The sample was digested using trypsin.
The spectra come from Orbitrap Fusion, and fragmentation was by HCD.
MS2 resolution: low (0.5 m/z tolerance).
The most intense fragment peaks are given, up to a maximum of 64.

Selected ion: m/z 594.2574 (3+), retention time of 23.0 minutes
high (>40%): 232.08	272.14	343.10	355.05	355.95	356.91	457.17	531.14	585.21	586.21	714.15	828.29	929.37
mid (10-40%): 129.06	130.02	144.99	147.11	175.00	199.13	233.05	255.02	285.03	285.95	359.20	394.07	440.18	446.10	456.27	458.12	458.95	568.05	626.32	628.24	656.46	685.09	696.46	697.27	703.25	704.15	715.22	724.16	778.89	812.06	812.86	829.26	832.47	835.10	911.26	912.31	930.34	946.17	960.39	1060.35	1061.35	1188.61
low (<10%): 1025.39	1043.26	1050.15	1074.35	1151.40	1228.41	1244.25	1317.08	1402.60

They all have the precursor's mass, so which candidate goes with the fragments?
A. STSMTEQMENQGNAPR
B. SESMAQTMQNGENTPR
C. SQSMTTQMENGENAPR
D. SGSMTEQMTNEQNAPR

Select D (SGSMTEQMTNEQNAPR). Matches (b and y ions) = 5 for A, 4 for B, 5 for C and 13 for D.

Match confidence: firm, 99%
Labelled peaks:
mz,ion
144.99,b(2)
175.00,y(1)
232.08,b(3)
255.02,y(2)-NH3
272.14,y(2)
343.10,y(3)
440.18,y(4)-NH3
446.10,b(5)-H2O
456.27,y(8)-H2O++
457.17,y(4)
458.12,y(4) iso1
531.14,y(9)++
585.21,y(5)
703.25,b(7)-H2O
704.15,b(7)-NH3
714.15,y(6)
715.22,y(6) iso1
828.29,y(7)
829.26,y(7) iso1
912.31,y(8)-NH3
929.37,y(8)
930.34,y(8) iso1
1060.35,y(9)
1061.35,y(9) iso1